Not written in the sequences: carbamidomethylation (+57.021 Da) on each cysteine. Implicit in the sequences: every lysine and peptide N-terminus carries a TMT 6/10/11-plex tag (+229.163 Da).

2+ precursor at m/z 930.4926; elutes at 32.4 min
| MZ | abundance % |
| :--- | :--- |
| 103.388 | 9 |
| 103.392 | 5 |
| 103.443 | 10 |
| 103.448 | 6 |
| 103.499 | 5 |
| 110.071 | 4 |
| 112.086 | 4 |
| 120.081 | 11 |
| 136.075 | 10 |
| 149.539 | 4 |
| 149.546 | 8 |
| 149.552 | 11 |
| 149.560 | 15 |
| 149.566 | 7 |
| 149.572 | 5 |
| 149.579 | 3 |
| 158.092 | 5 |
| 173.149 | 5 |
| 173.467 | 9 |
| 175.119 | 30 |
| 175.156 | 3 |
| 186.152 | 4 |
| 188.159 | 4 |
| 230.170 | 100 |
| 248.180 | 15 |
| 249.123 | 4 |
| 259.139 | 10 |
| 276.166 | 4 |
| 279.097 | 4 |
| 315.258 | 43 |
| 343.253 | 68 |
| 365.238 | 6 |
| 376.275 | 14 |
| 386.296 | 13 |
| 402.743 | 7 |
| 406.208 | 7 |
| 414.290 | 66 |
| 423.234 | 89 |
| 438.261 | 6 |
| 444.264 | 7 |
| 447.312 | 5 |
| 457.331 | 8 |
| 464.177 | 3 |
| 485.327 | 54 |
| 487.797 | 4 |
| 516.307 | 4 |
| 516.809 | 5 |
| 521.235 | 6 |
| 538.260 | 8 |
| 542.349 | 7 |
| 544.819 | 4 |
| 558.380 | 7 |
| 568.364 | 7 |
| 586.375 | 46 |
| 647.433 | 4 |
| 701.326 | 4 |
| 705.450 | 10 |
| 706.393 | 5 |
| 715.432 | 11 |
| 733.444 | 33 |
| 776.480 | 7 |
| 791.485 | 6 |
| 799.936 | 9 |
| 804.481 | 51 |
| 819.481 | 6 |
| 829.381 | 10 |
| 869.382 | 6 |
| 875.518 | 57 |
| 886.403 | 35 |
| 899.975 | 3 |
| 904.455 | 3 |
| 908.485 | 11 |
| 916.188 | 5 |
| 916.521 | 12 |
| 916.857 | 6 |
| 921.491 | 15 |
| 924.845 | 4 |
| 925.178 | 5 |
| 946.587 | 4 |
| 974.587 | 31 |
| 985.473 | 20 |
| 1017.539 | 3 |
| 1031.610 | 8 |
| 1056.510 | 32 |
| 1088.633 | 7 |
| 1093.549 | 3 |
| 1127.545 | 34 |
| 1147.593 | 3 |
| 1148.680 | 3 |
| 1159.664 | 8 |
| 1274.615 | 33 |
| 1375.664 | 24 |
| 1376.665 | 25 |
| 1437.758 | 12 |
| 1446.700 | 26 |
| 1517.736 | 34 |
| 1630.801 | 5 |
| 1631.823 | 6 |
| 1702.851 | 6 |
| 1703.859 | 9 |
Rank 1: LAATFAAVGGAYDFTR, probability 99%
Chemical formula: C83[13C]4H131N20[15N]O24
Precursor mass error: -4.0 ppm
Cleavages seen: 15 of 15
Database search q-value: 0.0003
Protein's organism: Chaetomium thermophilum
Residues the ladder does not order: none
Fragment ions: 230.170 is intact tag | 423.234 is y3 | 343.253 is b1 | 414.290 is b2 | 875.518 is b7 | 485.327 is b3 | 804.481 is b6 | 586.375 is b4 | 315.258 is a1 | 886.403 is y8 | 1127.545 is y11 | 1517.736 is y15 | 733.444 is b5 | 1274.615 is y12 | 1056.510 is y10 | 974.587 is b8 | 175.119 is y1 | 1446.700 is y14 | 1376.665 is y13 13C | 1375.664 is y13 | 985.473 is y9 | 921.491 is precursor-H2O++ | 386.296 is a2 | 1437.758 is b13 | 120.081 is F immonium | 715.432 is b5-H2O | 259.139 is y2-NH3 | 829.381 is y7 | 705.450 is a5 | 136.075 is Y immonium | 457.331 is a3 | 1159.664 is b11 | 1031.610 is b9 | 538.260 is y4 | 406.208 is y3-NH3 | 558.380 is a4 | 1088.633 is b10 | 568.364 is b4-H2O | 869.382 is y8-NH3 | 521.235 is y4-NH3 | 158.092 is y1-NH3 | 701.326 is y5 | 249.123 is int. TF | 112.086 is R-NH3 immonium | 946.587 is a8 | 279.097 is int. YD | 276.166 is y2

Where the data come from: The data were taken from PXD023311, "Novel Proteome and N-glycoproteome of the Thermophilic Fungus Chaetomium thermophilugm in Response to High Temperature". Origin (species): Thermochaetoides thermophila. Recorded for this sample: strain: CGMCC 3.17990; material: mycelium; medium: CCM medium; time: 3 days growth; temperature: 30, 50 and 55 °C mixed in one TMT set; fraction: 8. The proteins underwent trypsin digestion. Recorded with HCD fragmentation (instrument: Q Exactive Plus).